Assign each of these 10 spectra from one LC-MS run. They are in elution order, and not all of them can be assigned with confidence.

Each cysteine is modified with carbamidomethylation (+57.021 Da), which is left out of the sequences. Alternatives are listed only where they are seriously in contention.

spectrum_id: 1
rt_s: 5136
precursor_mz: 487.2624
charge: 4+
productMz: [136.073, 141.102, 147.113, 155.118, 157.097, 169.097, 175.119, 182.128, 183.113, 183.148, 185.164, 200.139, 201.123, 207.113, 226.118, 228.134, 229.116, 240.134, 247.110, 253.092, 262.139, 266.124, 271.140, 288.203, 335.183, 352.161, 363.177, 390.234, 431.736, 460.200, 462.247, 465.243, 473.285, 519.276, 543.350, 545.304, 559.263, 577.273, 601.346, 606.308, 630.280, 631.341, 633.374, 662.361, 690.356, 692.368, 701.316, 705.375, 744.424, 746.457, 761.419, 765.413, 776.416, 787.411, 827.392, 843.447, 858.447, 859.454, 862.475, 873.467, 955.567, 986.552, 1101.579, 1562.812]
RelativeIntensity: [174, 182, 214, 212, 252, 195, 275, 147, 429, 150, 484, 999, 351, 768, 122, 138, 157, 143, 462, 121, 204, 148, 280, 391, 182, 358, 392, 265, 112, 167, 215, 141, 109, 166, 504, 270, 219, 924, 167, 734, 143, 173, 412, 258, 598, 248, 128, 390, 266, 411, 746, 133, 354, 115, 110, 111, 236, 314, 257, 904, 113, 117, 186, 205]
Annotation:
147.113  y1
157.097  b2
226.118  PGA internal
262.139  y2
266.124  GAH internal
271.140  b3
352.161  HVD internal
363.177  PGAH internal
390.234  y3
460.200  SEKD internal
462.247  PGAHV internal
465.243  HVDL internal
519.276  y4
577.273  PGAHVD internal
606.308  y5
662.361  b14-17^2+
705.375  y6
776.416  y7
873.467  y8
986.552  y9
1101.579  y10
1562.812  y15
Candidates, best first: {"GVNLPGAHVDLPAVSEKDK": "firm"}

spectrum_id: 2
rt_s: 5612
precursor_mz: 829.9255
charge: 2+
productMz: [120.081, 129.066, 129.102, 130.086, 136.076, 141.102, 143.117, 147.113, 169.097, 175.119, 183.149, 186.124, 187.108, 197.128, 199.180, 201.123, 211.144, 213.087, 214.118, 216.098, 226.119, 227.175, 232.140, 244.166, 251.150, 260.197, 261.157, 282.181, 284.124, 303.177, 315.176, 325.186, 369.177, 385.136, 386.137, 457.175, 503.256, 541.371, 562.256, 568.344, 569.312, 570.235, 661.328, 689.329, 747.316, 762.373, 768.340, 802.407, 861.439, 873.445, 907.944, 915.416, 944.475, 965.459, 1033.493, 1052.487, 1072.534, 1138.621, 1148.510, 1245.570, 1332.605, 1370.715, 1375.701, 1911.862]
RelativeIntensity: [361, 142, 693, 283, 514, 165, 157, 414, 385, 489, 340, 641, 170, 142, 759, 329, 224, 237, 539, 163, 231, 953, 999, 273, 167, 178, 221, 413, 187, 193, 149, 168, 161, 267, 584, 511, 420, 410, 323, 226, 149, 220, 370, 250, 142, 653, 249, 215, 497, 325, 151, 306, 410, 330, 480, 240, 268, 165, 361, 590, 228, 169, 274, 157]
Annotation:
175.119  y1
303.177  y2
503.256  y4
689.329  y6
802.407  y7
873.445  y8
Candidates, best first: {"QRASLETAIADAEQR": "good"}
Probably mixed in: LLVSPDGDVTVTNDGR/2 at m/z 829.42, with b2 227.175, y2 232.140, y5 562.256, y6 661.328, y7 762.373, y8 861.439, y10 1033.493, y12 1245.570, y13 1332.605

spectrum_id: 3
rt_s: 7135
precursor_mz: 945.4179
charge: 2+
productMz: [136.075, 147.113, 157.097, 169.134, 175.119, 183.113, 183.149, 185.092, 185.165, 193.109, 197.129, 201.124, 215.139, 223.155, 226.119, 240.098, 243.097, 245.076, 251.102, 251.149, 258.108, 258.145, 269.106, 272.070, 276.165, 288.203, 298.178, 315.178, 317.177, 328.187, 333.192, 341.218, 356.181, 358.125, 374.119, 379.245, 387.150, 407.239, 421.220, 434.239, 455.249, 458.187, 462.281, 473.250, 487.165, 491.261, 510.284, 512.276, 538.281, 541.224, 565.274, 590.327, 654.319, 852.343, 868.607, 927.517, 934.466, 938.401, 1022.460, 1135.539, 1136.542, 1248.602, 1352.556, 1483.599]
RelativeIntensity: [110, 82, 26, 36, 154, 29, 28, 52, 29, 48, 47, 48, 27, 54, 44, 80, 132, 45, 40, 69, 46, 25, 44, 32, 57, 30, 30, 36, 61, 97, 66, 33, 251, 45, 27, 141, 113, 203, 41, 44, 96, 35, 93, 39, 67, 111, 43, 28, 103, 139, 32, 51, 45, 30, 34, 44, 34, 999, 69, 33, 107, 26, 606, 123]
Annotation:
157.097  b2
175.119  y1
223.155  LH-28 internal
251.149  LH internal
269.106  HM internal
276.165  y2
379.245  a4
407.239  b4
510.284  a5
538.281  b5
938.401  y7
1352.556  y11
1483.599  y12
Candidates, best first: {"GVLHMPMADPFCEETR": "good"}

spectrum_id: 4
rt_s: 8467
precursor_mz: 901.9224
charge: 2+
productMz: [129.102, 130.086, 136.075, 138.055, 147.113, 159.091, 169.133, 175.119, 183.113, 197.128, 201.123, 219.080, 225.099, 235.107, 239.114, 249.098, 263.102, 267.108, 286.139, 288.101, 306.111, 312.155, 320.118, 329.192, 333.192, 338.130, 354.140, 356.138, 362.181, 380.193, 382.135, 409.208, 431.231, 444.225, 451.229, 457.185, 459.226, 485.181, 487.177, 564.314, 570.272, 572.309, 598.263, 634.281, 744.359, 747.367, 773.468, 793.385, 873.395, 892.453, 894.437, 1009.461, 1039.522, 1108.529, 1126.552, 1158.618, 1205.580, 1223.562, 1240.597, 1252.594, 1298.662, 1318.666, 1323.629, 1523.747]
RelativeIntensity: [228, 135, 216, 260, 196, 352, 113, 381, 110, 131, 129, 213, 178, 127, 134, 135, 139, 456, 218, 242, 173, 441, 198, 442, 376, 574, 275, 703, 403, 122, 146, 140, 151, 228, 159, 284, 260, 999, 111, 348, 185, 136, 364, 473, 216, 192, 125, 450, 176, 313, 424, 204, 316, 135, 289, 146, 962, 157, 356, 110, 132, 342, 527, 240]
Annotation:
129.102  y1-18
130.086  y1-17
147.113  y1
159.091  immonium W
169.133  PV-28 internal
197.128  PV internal
219.080  b2
225.099  SH internal
235.107  DF-28 internal
239.114  HE-28 internal
249.098  HE-18 internal
263.102  DF internal
267.108  HE internal
312.155  PVD internal
333.192  y2
338.130  b3-18
354.140  SHE internal
356.138  b3
362.181  HEL-18 internal
380.193  HEL internal
444.225  y3-18
457.185  a4
459.226  PVDF internal
485.181  b4
570.272  a5
572.309  PVDFL internal
598.263  b5
634.281  y5
747.367  y6
894.437  y7
1009.461  y8
1108.529  y9
1205.580  y10
1318.666  y11
Candidates, best first: {"MSHELPVDFLGDEWK": "firm"}
Probably mixed in: IDGLSCGVNDAIFIPGR/2 at m/z 902.46, with y1 175.119, b3 286.139, y3 329.192, y7 773.468, y11 1158.618

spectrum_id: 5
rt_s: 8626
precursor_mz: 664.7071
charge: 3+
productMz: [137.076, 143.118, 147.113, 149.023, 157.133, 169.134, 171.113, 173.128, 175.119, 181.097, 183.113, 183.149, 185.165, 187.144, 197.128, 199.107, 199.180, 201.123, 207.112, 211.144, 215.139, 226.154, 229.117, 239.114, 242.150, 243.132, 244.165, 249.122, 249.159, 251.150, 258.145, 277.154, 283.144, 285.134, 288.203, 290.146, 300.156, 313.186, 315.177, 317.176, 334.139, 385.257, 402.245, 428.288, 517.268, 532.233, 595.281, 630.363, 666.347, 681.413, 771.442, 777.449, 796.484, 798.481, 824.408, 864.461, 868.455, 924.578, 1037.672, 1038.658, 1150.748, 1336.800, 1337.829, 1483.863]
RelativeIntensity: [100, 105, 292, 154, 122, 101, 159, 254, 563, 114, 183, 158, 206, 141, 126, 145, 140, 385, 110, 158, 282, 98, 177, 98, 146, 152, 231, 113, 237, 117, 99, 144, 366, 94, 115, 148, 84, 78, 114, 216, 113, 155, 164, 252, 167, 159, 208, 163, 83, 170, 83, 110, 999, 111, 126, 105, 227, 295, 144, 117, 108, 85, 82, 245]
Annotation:
175.119  y1
283.144  a2
288.203  y2
300.156  GEI internal
334.139  FGE internal
385.257  y3
796.484  y6
924.578  y7
1037.672  y8
1150.748  y9
1336.800  y11
Candidates, best first: {"FYPTFGEIIKPWKPLR": "firm"}

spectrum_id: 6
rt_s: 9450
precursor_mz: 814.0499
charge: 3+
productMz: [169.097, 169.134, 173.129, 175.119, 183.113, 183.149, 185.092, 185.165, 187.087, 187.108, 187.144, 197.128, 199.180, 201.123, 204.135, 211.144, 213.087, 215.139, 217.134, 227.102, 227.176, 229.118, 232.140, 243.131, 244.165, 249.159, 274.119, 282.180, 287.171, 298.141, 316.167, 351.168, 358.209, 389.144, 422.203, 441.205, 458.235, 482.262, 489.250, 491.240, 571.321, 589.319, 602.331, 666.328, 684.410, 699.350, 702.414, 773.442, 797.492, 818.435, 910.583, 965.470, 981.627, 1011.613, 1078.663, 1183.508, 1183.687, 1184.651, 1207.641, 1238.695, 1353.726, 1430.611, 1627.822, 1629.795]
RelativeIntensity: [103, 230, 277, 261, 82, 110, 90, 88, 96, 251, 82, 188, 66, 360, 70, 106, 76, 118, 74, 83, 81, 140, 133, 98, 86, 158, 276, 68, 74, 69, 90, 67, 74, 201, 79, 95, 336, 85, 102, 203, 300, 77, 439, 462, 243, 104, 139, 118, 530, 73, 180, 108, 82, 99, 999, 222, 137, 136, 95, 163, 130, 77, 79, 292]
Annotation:
187.108  a2
204.135  y2
287.171  y3-64
351.168  y3
358.209  y4-64
422.203  y4
602.331  y6-64
666.328  y6
Candidates, best first: {"DVPVFQCHGLEDYTIPFAM(+15.99)GK": "tentative"}

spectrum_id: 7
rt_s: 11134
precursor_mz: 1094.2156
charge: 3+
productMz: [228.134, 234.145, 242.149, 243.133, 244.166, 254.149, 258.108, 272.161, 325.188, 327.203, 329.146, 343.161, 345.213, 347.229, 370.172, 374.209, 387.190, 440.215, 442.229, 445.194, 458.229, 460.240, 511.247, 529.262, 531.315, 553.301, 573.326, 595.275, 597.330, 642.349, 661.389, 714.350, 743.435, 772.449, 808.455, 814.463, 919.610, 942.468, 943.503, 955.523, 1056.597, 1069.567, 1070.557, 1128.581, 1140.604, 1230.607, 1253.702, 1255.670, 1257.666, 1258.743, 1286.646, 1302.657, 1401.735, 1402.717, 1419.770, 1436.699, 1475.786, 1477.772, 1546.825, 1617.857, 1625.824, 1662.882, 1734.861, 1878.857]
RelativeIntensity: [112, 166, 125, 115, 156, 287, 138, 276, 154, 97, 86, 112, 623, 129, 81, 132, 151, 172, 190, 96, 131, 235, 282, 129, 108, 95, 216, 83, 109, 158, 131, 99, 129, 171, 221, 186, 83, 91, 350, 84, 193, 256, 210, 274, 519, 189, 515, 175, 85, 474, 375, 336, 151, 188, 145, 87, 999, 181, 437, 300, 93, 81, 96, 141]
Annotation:
234.145  y2
347.229  y3
661.389  y6
808.455  y7
955.523  y8
1069.567  y9
1140.604  y10
Candidates, best first: {"SKPSSAVGGAAGTTGGPGSGASEGVLANFFNSLLSK": "good"}

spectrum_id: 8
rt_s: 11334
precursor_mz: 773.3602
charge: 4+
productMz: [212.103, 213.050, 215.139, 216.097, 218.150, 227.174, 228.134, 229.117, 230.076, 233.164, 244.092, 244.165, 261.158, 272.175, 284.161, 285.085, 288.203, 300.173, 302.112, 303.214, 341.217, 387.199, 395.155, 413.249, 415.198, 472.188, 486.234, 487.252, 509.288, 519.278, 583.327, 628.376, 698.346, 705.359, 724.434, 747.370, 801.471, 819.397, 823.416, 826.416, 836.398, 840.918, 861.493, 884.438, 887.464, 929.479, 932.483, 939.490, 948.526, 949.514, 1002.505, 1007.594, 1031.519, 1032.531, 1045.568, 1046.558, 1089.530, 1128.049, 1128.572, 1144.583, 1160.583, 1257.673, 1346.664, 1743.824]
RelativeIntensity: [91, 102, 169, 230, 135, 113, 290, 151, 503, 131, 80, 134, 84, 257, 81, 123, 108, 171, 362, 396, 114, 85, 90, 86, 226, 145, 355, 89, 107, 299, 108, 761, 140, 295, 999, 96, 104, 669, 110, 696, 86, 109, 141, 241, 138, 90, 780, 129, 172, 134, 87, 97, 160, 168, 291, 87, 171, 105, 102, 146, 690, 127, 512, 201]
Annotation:
213.050  b2-17
230.076  b2
724.434  y6
747.370  y12^2+
861.493  y7
948.526  y8
1743.824  y14
Candidates, best first: {"DNLSFPVCDWLYSM(+15.99)FNHSHPPLLER": "good"}

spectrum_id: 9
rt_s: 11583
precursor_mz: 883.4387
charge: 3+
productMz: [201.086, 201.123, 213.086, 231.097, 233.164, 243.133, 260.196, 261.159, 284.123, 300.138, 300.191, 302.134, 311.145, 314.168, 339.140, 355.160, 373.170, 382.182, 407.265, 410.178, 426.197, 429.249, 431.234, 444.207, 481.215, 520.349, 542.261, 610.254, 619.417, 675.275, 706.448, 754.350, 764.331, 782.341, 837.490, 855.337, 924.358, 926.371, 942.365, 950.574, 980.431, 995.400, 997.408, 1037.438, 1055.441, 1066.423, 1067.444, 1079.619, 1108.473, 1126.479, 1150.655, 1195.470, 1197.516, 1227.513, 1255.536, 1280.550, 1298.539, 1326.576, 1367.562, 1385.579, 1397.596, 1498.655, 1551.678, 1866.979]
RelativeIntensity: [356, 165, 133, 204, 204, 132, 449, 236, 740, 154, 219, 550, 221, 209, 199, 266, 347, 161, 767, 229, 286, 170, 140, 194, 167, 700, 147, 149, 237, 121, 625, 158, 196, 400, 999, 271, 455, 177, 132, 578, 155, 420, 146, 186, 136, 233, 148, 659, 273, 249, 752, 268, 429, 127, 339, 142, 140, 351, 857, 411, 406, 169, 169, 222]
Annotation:
201.086  EA internal
201.123  SL internal
213.086  TE-18 internal
231.097  TE internal
233.164  LF-28 internal
243.133  EI internal
260.196  y2
261.159  LF internal
284.123  b3-18
300.191  SVL internal
302.134  b3
314.168  LAE internal
339.140  GSGH internal
355.160  b4-18
373.170  b4
407.265  y3
426.197  b5-18
431.234  IMSV internal
444.207  b5
520.349  y4
619.417  y5
706.448  y6
754.350  a9
764.331  b9-18
782.341  b9
837.490  y7
950.574  y8
980.431  b11
1079.619  y9
1150.655  y10
1227.513  b13
1298.539  b14
1367.562  b15-18
1385.579  b15
1498.655  b16
1551.678  b17-18
1866.979  y17
Candidates, best first: {"ATEAAGSGHPTSCASLAEIMSVLFLK": "firm"}

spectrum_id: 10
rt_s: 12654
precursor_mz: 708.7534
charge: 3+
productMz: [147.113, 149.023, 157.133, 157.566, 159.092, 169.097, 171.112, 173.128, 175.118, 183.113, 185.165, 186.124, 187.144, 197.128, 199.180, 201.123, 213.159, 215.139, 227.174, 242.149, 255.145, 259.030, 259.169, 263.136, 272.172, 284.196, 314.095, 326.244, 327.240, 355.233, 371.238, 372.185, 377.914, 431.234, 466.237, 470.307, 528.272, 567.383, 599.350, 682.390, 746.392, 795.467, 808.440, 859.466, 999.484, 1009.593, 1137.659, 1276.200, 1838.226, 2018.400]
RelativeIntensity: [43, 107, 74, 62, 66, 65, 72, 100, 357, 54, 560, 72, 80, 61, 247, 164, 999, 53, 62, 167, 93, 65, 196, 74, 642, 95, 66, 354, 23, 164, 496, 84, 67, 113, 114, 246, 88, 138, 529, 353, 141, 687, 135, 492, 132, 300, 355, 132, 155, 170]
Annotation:
171.112  IG internal
173.128  IS-28 internal
175.118  y1
183.113  IS-18 internal
185.165  a2
186.124  y3^2+
187.144  TI-28 internal
197.128  VP internal
199.180  LI-28 internal
201.123  IS internal
213.159  b2
215.139  TI internal
227.174  LI internal
242.149  IGA internal
255.145  y2-17
272.172  y2
284.196  LIG internal
326.244  b3
355.233  LIGA internal
371.238  y3
470.307  y4
567.383  b6
599.350  y5
682.390  y6-64
746.392  y6
795.467  y7-64
859.466  y7
1137.659  y11-64
Candidates, best first: {"LVLIGAISGVGATILM(+15.99)EVVPR": "firm"}

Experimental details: Biological source: Schistosoma mansoni. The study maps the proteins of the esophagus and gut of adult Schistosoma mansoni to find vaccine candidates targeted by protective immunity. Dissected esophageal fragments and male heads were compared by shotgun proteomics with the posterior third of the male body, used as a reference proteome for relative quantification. Experimental condition: material: male head; time: adult, 45 days after mouse infection; sex: male. Proteolytic enzyme: trypsin.